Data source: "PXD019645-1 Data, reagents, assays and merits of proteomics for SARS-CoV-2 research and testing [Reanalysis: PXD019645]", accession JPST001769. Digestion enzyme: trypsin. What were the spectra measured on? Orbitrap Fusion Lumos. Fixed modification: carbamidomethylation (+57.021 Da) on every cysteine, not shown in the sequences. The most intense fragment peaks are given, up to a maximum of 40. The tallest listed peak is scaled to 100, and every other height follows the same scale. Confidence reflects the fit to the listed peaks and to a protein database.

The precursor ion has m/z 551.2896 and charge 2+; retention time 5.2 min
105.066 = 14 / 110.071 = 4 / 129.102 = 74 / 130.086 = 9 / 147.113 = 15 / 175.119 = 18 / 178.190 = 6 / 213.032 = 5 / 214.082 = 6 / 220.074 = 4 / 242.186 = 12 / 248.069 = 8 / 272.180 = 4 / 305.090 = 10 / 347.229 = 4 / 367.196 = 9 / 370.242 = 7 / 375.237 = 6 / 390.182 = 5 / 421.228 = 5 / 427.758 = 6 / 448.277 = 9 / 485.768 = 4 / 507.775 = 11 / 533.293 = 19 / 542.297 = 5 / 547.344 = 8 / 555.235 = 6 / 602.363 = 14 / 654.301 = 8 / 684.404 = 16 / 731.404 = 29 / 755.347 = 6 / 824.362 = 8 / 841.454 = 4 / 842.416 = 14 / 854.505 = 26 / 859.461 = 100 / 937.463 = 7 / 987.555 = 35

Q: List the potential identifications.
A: SCGLHVTSIK
Probability: 99%
Also possible: nothing close

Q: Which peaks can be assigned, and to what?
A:
110.071  imm H
129.102  y_1-H2O
130.086  y_1-NH3
147.113  y_1
220.074  a_2
242.186  y_2-H2O
248.069  b_2
305.090  b_3
347.229  y_3
427.758  y_8++
448.277  y_4
507.775  y_9++
547.344  y_5
555.235  b_5
654.301  b_6
684.404  y_6
755.347  b_7
824.362  b_8-H2O
854.505  y_8
937.463  b_9-H2O

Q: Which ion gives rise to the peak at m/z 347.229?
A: m/z 347.229 is y_3: the last 3 residues (SIK), charge 1+.

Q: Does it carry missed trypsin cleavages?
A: None were missed.

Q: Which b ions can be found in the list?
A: b2, b3, b5, b6 and b7.

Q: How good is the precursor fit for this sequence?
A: The calculated m/z is 551.2897, so the error is -0.2 ppm.